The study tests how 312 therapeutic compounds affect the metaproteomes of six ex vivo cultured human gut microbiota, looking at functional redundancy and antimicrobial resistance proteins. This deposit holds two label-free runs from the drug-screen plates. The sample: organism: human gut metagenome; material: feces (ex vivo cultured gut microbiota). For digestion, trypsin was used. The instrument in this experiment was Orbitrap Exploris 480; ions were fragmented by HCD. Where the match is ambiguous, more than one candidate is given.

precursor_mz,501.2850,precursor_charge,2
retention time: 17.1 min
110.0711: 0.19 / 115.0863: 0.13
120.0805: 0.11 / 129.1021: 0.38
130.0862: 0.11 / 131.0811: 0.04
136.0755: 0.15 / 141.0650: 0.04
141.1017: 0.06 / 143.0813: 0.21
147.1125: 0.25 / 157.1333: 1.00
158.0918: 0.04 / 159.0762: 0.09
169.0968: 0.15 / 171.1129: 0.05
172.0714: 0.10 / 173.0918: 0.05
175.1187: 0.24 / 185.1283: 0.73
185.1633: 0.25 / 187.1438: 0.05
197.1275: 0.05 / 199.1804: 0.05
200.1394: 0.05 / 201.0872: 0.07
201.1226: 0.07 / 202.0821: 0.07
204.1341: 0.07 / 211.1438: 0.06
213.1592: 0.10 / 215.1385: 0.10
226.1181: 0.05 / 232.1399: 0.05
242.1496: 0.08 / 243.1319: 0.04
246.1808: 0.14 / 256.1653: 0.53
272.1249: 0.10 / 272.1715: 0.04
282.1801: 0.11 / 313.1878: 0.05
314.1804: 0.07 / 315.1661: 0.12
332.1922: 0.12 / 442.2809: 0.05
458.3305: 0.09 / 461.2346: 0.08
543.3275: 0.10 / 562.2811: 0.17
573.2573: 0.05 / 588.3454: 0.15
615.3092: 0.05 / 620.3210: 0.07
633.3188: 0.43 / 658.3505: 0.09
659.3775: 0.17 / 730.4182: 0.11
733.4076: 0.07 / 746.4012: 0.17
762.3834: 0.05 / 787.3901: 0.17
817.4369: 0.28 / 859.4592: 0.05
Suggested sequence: ALAIATEQGK, 0.99
Mods: none
Elemental formula: C43H76N12O15
Calculated monoisotopic mass: 1000.5553 Da
Precursor mass error: +0.1 ppm
Explained intensity: 51%
Backbone bonds with an ion: 8 of 9
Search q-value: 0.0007
Residues whose order the peaks leave open: A1-L2
Explained peaks:
129.1021 y1-H2O
130.0862 y1-NH3
147.1125 y1
157.1333 a2
173.0918 internal AT
185.1283 b2
204.1341 y2
256.1653 b3
314.1804 y3-H2O
315.1661 y3-NH3
332.1922 y3
461.2346 y4
562.2811 y5
615.3092 y6-H2O
633.3188 y6
746.4012 y7
817.4369 y8
Likely also present: AAEAAGSVLGR, 2+, precursor 501.27. Ions: b2 143.0813, y1 175.1187, y2 232.1399, b3 272.1249, y6 588.3454, y7 659.3775, y8 730.4182, y9 859.4592